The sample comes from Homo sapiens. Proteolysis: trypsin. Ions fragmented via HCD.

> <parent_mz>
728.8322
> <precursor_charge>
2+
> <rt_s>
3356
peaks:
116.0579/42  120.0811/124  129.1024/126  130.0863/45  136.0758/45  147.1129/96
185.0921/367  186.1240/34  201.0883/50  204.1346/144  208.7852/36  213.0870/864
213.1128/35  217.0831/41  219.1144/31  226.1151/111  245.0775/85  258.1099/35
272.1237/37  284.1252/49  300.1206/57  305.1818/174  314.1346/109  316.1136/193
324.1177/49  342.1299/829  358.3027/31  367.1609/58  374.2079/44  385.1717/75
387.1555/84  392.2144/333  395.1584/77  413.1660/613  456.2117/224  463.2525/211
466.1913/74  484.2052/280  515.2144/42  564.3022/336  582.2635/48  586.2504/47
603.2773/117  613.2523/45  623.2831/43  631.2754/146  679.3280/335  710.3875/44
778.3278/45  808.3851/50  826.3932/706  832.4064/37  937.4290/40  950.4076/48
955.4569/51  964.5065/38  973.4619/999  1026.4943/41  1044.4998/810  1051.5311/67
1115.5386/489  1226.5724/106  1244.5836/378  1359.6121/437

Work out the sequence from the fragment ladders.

The precursor ion at m/z 728.8322 carries charge 2+, so its neutral mass is 1455.650 Da.

From the C-terminus, the y series, with water plus one proton (19.018) as its origin:
y1 147.1129: +128.0951 = K
y2 204.1346: +57.0217 = G
y3 305.1818: +101.0472 = T
y4 392.2144: +87.0326 = S
y5 463.2525: +71.0381 = A
y6 564.3022: +101.0497 = T
y7 679.3280: +115.0258 = D
y8 826.3932: +147.0652 = F
y9 973.4619: +147.0687 = F
y10 1044.4998: +71.0379 = A
y11 1115.5386: +71.0388 = A
y12 1244.5836: +129.0450 = E
y13 1359.6121: +115.0285 = D
MH+ - last y ion: 97.05 = P

b series | from N-terminus | start H+ (1.007):
b2 213.0870: +212.0797 = possibly D + P (order not shown)
b3 342.1299: +129.0429 = E
b4 413.1660: +71.0361 = A
b5 484.2052: +71.0392 = A
b6 631.2754: +147.0702 = F

The matched peptide reads PDEAAFFDTASTGK and has a calculated mass of 1455.652 Da.

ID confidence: firm
Peak assignments:
- 120.0811: immonium F
- 129.1024: y1-H2O
- 130.0863: y1-NH3
- 147.1129: y1
- 185.0921: a2
- 186.1240: y2-H2O
- 201.0883: internal EA
- 204.1346: y2
- 213.0870: b2
- 217.0831: internal DT
- 219.1144: internal AF
- 245.0775: internal DE
- 272.1237: internal EAA
- 305.1818: y3
- 314.1346: a3
- 316.1136: internal DEA
- 324.1177: b3-H2O
- 342.1299: b3
- 374.2079: y4-H2O
- 385.1717: a4
- 392.2144: y4
- 395.1584: b4-H2O
- 413.1660: b4
- 456.2117: a5
- 463.2525: y5
- 466.1913: b5-H2O
- 484.2052: b5
- 564.3022: y6
- 603.2773: a6
- 631.2754: b6
- 679.3280: y7
- 808.3851: y8-H2O
- 826.3932: y8
- 955.4569: y9-H2O
- 973.4619: y9
- 1026.4943: y10-H2O
- 1044.4998: y10
- 1115.5386: y11
- 1226.5724: y12-H2O
- 1244.5836: y12
- 1359.6121: y13